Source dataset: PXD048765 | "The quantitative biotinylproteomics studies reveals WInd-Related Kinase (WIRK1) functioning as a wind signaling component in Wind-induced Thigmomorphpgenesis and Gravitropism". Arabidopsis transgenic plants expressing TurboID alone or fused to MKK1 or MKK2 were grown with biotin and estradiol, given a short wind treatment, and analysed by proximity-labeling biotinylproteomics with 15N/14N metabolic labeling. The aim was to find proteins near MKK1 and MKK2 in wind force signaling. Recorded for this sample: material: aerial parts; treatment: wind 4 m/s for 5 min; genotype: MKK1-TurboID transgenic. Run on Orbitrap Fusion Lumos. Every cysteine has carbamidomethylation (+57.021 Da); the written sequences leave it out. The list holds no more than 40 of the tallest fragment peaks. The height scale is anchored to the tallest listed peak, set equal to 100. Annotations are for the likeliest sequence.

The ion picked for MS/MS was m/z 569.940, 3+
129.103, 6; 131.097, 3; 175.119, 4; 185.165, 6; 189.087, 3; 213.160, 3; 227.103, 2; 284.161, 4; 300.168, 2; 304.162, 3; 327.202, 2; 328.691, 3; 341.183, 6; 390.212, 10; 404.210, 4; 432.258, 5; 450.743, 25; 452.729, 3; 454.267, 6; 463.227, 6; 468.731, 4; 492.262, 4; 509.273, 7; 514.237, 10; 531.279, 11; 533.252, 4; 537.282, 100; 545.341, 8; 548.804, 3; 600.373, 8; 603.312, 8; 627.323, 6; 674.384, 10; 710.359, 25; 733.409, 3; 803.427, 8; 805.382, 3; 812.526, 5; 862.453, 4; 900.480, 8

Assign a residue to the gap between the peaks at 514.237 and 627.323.
The observed gap, 113.086, agrees with the residue mass of leucine or isoleucine (L/I), 113.084.

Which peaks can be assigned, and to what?
175.119	y1
304.162	y2
432.258	y3
545.341	y4
674.384	y5
803.427	y6
900.480	y7
450.743	y7++
514.237	b5
627.323	b6
328.691	y5-H2O++
492.262	y8-H3PO4++
548.804	y9-H3PO4++
710.359	b7-H3PO4
404.210	b8-H3PO4++
468.731	b9-H3PO4++
533.252	b10-H3PO4++
537.282	precursor-H3PO4+++
227.103	int PE

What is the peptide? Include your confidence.
ANRGDLT(+79.97)PEELKER - 99%

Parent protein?
Hsp70-Hsp90 organizing protein 1 (HOP1, Q9LNB6), residues 501 to 514; number of other genes with the same peptide: 1.

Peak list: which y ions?
y1, y2, y3, y4, y5, y6 and y7.

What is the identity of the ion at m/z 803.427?
m/z 803.427, ion y6, the last 6 residues (EELKER), charge 1+.